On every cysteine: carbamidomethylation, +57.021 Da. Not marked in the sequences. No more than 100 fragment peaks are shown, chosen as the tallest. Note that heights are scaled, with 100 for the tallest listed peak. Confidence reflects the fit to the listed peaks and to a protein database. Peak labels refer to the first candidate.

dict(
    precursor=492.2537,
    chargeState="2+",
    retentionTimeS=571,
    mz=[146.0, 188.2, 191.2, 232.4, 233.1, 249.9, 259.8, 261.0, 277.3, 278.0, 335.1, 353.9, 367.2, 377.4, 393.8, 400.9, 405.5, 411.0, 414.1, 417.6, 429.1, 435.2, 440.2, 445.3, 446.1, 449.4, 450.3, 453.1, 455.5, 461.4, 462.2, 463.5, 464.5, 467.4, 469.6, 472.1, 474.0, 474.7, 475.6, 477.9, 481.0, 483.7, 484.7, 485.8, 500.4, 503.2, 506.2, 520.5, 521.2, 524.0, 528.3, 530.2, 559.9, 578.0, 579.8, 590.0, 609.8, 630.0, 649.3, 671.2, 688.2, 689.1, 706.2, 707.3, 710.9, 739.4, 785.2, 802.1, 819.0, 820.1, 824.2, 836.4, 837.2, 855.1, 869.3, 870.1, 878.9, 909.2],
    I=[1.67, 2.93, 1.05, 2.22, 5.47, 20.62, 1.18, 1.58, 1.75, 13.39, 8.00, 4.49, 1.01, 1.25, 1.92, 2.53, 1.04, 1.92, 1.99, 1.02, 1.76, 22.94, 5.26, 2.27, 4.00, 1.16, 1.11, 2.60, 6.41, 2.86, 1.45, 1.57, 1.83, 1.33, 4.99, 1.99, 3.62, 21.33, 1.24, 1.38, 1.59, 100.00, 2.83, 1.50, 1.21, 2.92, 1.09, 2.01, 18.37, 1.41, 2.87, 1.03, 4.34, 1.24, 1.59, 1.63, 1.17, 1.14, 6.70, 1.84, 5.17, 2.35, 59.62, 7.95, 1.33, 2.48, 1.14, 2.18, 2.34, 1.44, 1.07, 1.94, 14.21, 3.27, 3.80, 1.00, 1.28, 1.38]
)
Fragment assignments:
| m/z | ion |
|---|---|
| 521.2 | y5 |
| 649.3 | y6 |
| 869.3 | y8 |
| 435.2 | y8 2+ |
| 335.1 | b3 |
| 837.2 | b8 |
| 249.9 | a2 |
| 278.0 | b2 or y2 |
| 706.2 | y7 or b7 |
Top candidate: NYGKGSVMK
Chance of being right: 99%
Chemical formula: C42H70N12O13S
Precursor error: +2.3 ppm
Backbone bonds with an ion: 4 of 8
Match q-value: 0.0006
Protein: Protein RecA (recA, A0A2T5ILH1)
Taxon: Trichococcus patagoniensis
Precursor neutral mass: 982.493 Da
Residues the ladder does not order: Y2-G3, G5-M8

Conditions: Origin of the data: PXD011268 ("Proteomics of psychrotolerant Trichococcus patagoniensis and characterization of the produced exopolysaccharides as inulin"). The sample derives from Trichococcus patagoniensis. Digestion enzyme: trypsin. Precursors were fragmented using CID; instrument: LTQ Orbitrap. Fragment masses are of low resolution, good to about 0.5 m/z.